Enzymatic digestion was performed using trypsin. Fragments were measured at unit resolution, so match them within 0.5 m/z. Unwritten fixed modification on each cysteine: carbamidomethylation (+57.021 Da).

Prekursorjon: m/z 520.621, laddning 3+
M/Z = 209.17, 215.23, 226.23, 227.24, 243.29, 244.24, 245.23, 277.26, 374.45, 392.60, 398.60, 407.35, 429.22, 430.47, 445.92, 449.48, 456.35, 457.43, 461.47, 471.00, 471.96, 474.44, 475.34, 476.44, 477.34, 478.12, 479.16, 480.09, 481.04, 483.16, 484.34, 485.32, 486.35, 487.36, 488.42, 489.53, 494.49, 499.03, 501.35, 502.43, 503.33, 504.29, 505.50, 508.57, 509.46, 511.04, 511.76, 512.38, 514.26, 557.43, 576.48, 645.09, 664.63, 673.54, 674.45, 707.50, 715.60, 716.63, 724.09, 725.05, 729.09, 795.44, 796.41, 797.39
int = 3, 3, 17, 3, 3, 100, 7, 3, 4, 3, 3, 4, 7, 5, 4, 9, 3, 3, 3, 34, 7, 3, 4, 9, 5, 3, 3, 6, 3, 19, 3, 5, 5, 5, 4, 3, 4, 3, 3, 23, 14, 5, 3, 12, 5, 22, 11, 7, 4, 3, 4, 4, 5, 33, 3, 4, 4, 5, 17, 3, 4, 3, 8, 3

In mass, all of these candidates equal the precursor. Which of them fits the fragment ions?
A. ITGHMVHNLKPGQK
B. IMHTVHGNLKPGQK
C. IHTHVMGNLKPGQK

A, which is ITGHMVHNLKPGQK. b and y ions that find a matching peak: 13 for A, 11 for B and 11 for C.

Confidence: 99%
What each peak is: 244.24 a3 | 429.22 y4 | 449.48 y12^3 | 483.16 y13^3 | 502.43 b9^2 | 511.04 y9^2 | 673.54 y12^2 | 724.09 y13^2